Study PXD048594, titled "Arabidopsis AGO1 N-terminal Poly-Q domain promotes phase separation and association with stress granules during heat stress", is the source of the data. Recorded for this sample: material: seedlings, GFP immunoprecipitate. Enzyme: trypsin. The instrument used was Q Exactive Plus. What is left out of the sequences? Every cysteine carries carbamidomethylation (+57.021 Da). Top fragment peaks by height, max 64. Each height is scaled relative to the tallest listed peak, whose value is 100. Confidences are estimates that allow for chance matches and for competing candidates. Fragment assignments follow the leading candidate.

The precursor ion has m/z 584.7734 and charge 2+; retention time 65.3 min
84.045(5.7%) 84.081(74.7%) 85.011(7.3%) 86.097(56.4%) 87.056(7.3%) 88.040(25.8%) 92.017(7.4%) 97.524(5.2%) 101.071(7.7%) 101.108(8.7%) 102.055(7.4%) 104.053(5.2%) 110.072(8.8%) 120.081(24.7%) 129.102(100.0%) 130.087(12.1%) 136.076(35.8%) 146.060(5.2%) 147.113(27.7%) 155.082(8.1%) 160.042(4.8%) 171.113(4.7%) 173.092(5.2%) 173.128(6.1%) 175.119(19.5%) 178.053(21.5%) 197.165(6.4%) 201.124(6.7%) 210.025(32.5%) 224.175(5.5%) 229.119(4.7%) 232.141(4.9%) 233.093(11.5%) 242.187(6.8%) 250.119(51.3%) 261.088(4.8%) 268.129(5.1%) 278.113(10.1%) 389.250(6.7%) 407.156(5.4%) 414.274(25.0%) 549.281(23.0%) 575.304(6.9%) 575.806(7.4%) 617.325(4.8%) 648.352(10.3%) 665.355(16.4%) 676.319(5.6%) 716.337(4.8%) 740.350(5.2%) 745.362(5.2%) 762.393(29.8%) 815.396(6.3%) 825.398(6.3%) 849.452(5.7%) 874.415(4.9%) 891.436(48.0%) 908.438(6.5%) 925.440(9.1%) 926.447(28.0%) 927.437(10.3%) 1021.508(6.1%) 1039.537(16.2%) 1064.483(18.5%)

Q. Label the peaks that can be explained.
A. 84.045: immonium E-H2O | 86.097: immonium L/I | 87.056: a1 | 102.055: immonium E | 136.076: immonium Y | 175.119: y1 | 250.119: a2 | 261.088: b2-NH3 | 278.113: b2 | 389.250: y3 | 407.156: b3 | 549.281: y4 | 648.352: y5 | 745.362: y6-NH3 | 762.393: y6 | 874.415: y7-NH3 | 891.436: y7

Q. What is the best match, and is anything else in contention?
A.
* NYENVCTLR [99%]

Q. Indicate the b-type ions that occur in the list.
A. b2 and b3.

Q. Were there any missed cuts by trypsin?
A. Zero.

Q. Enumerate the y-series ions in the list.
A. y1, y3, y4, y5, y6 and y7.